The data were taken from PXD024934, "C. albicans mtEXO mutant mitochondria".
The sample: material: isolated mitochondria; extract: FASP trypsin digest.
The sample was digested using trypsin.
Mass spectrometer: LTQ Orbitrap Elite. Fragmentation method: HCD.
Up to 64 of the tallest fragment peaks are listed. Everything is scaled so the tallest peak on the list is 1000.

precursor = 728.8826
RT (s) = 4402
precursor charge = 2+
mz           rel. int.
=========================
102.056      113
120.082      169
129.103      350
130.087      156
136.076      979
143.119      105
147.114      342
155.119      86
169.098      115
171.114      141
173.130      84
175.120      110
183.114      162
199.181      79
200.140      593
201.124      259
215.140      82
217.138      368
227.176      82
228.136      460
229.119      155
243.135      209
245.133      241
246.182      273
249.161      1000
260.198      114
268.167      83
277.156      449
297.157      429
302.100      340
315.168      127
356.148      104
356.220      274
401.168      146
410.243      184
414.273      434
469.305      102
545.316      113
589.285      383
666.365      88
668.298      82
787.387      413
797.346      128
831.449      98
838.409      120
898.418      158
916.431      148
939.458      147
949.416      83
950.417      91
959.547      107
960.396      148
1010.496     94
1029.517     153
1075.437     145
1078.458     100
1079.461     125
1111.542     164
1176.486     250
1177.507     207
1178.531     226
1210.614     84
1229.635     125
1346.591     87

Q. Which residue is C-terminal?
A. Lysine [K].

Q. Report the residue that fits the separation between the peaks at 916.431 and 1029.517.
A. For a gap of 113.086, the match is leucine or isoleucine (L/I), with residue mass 113.084.

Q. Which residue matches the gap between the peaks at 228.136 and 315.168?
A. Peak-to-peak difference 87.032; matches serine (S), residue mass 87.032.

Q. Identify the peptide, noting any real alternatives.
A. NLSLIEPTPEESK
Assignment confidence: 0.99

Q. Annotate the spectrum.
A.
* 102.056 = imm. E
* 129.103 = y1-18
* 130.087 = y1-17
* 147.114 = y1
* 200.140 = a2
* 228.136 = b2
* 297.157 = b3-18
* 315.168 = b3
* 356.148 = int PEE
* 356.220 = int LIE
* 410.243 = b4-18
* 589.285 = y5
* 787.387 = y7
* 898.418 = y8-18
* 916.431 = y8
* 1029.517 = y9
* 1229.635 = y11
Likely co-fragmented peptide: YIVEEC(+57.02)DMPAVK/2 at m/z 727.34, with y2 246.182, b2 277.156, y4 414.273, y5 545.316, y8 949.416, y9 1078.458